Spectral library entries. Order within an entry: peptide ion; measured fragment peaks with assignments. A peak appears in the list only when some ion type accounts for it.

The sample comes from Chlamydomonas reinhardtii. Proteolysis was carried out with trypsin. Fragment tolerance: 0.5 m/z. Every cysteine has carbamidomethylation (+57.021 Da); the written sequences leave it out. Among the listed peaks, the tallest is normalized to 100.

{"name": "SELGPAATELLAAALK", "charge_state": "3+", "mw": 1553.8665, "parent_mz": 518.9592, "MZ": [189.1, 217.1, 260.2, 330.2, 331.2, 350.4, 355.4, 364.2, 402.3, 403.3, 414.9, 419.7, 465.4, 473.3, 474.3, 476.3, 485.4, 542.0, 555.3, 575.9, 577.3, 585.1, 586.4, 587.4, 613.2, 626.4, 627.3, 648.3, 661.1, 670.2, 699.5, 700.5, 704.9, 709.5, 727.4, 828.6, 856.4, 857.4, 969.5, 970.5], "ab": [8, 32, 7, 11, 16, 11, 6, 5, 28, 5, 6, 21, 21, 56, 11, 5, 32, 26, 7, 6, 18, 8, 47, 16, 41, 17, 5, 20, 79, 100, 30, 9, 10, 5, 5, 8, 29, 9, 17, 7], "label": ["a2", "b2", "y2", "b3", "y3", "y7^2", "b8-18^2", "b8^2", "y4", "y4+i", "y8^2", "b9-18^2", "y9^2", "y5", "y5+i", "b10-18^2", "b10^2", "b11^2", "b6", "y12-18^2", "b12^2", "y12^2", "y6", "y6+i", "b13^2 or y13^2", "b7", "b7+i", "b14^2", "y14-18^2", "y14^2", "y7", "y7+i", "b15^2", "b8-18", "b8", "y8", "b9", "b9+i", "b10", "b10+i"]}
Posterior probability: 99%

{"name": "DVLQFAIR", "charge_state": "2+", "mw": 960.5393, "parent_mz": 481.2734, "MZ": [175.1, 187.1, 215.1, 288.2, 317.8, 328.2, 359.2, 360.2, 374.2, 439.3, 456.3, 457.2, 472.7, 506.3, 507.3, 603.4, 604.4, 634.4, 635.4, 674.4, 675.4, 730.5, 747.5, 748.5, 787.5, 788.4], "ab": [15, 44, 53, 29, 4, 30, 28, 5, 82, 4, 25, 6, 36, 71, 22, 15, 6, 73, 25, 23, 8, 4, 100, 43, 21, 12], "label": ["y1", "a2", "b2", "y2", "y5^2", "b3", "y3", "y3+i", "y6^2", "b4-17", "b4", "b4+i", "prec-18^2", "y4", "y4+i", "b5", "b5+i", "y5", "y5+i", "b6", "b6+i", "y6-17", "y6", "y6+i", "b7", "b7+i"]}
Posterior probability: 99%

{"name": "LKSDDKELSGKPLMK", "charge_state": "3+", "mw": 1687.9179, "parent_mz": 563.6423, "MZ": [242.2, 380.9, 437.4, 465.2, 488.4, 508.7, 526.1, 601.5, 616.4, 623.3, 673.4, 680.9, 715.5, 724.6, 760.5, 761.6, 772.2, 788.6, 856.5, 857.4, 873.6], "ab": [6, 2, 6, 2, 4, 2, 14, 2, 3, 5, 4, 3, 12, 100, 7, 1, 10, 7, 39, 2, 2], "label": ["b2", "y7^2", "y8^2", "b8^2", "y4", "b9^2", "y14^3", "b11^2", "y5", "y11^2", "y6", "y12^2", "y13-18^2", "y13^2", "y7", "y7+i", "b14^2", "y14^2", "y8-17", "y8-17+i", "y8"]}
Posterior probability: 99%

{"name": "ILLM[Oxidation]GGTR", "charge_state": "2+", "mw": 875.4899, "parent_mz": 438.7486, "MZ": [175.2, 199.2, 227.2, 325.8, 340.3, 382.3, 390.2, 391.2, 487.3, 526.4, 537.3, 538.3, 650.4, 651.3, 763.5, 764.4], "ab": [3, 30, 31, 50, 7, 20, 16, 3, 7, 22, 23, 8, 100, 34, 8, 5], "label": ["y1", "a2", "b2", "y6^2", "b3", "y7^2", "y4", "y4+i", "b4", "b5-18", "y5", "y5+i", "y6", "y6+i", "y7", "y7+i"]}
Posterior probability: 99%